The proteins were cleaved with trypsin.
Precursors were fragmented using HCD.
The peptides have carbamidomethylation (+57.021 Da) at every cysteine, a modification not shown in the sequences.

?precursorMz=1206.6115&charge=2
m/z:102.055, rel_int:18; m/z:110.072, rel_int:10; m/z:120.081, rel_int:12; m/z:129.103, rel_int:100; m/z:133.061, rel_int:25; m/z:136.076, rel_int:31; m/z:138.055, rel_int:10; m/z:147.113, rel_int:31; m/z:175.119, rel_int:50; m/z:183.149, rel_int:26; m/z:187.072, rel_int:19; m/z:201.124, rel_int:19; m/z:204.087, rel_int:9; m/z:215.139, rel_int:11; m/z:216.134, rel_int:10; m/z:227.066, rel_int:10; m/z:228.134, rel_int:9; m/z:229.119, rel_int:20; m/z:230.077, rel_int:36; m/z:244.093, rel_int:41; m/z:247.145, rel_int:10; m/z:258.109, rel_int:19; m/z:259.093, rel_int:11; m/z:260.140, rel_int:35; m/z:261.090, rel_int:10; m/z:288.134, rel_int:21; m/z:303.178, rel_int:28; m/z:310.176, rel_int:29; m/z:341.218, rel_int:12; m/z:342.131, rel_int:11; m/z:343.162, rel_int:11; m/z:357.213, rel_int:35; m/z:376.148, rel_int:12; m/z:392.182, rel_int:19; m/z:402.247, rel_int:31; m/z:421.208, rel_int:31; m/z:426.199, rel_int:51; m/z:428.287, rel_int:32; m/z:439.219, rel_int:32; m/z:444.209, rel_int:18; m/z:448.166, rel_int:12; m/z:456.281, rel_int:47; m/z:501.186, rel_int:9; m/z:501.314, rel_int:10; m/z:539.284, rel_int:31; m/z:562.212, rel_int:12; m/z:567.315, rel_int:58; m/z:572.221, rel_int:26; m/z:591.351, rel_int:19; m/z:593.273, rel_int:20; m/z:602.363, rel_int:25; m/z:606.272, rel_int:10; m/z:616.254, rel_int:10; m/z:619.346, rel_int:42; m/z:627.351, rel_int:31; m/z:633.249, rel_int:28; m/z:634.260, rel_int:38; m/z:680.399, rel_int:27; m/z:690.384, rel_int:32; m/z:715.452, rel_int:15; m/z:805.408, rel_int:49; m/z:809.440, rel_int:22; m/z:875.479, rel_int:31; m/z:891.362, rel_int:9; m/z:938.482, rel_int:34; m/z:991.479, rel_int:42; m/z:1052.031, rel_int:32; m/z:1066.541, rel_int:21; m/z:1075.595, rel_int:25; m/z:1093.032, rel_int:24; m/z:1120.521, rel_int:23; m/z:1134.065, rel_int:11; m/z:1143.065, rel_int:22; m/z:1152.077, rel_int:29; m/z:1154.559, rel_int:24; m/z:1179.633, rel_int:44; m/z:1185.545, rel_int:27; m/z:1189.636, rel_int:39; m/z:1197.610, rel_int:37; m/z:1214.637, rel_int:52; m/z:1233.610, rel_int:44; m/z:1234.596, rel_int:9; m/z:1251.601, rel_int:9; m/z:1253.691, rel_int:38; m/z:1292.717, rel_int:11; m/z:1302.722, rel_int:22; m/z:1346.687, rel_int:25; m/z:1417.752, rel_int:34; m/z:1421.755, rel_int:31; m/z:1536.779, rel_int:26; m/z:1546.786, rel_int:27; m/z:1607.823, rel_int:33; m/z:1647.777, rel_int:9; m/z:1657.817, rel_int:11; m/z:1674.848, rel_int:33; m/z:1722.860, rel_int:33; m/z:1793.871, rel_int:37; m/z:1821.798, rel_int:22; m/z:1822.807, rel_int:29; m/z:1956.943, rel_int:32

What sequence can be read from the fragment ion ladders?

From precursor m/z 1206.6115 and charge 2+, the neutral mass comes to 2411.208 Da.

The y series is read from the C-terminus and starts from water plus a proton (19.018):
y1 147.113: +128.095 = K
y2 310.176: +163.063 = Y
y3 439.219: +129.043 = E
y4 567.315: +128.096 = K
y5 680.399: +113.084 = L/I
y6 809.440: +129.041 = E
y7 938.482: +129.042 = E
y8 1066.541: +128.059 = Q
y9 1179.633: +113.092 = L/I
y10 1292.717: +113.084 = L/I
y11 1421.755: +129.038 = E
y12 1536.779: +115.024 = D
y13 1607.823: +71.044 = A
y14 1722.860: +115.037 = D
y16 1956.943: +234.083 = possibly A + Y, or F + S, or M(+15.99) + S (order not shown)
Step from the last y ion to MH+: 455.27 = an unresolved gap

b ions: N-terminus first, starting mass one proton (1.007):
b(n) 357.213: +356.206 = an unresolved gap
b(n) 456.281: +99.068 = V
b(n) 619.346: +163.065 = Y
b(n) 690.384: +71.038 = A
b(n) 805.408: +115.024 = D
b(n) 991.479: +186.071 = possibly W, or A + D, or E + G (order not shown)
b(n) 1120.521: +129.042 = E
b(n) 1233.610: +113.089 = L/I
b(n) 1346.687: +113.077 = L/I

That gives [356.206]VYADADELLQEELKEYK; these steps do not settle the rest. I and L are not distinguished.

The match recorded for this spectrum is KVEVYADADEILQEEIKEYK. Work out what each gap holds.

KVE weighs 356.206, for the gap of 356.206.
Total: 2411.211 Da calculated, 2411.208 Da from the precursor.

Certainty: confident
Peak assignments:
102.06 → imm E
129.10 → y1-H2O
136.08 → imm Y
147.11 → y1
258.11 → internal ADA
310.18 → y2
357.21 → b3
392.18 → internal EVY
421.21 → y3-H2O
428.29 → a4
439.22 → y3
456.28 → b4
567.32 → y4
591.35 → a5
619.35 → b5
680.40 → y5
690.38 → b6
805.41 → b7
809.44 → y6
938.48 → y7
991.48 → b9
1052.03 → b18^2
1066.54 → y8
1093.03 → y18^2
1120.52 → b10
1134.07 → y19-NH3^2
1179.63 → y9
1197.61 → parent-H2O^2
1233.61 → b11
1292.72 → y10
1346.69 → b12
1421.76 → y11
1536.78 → y12
1607.82 → y13
1722.86 → y14
1793.87 → y15
1956.94 → y16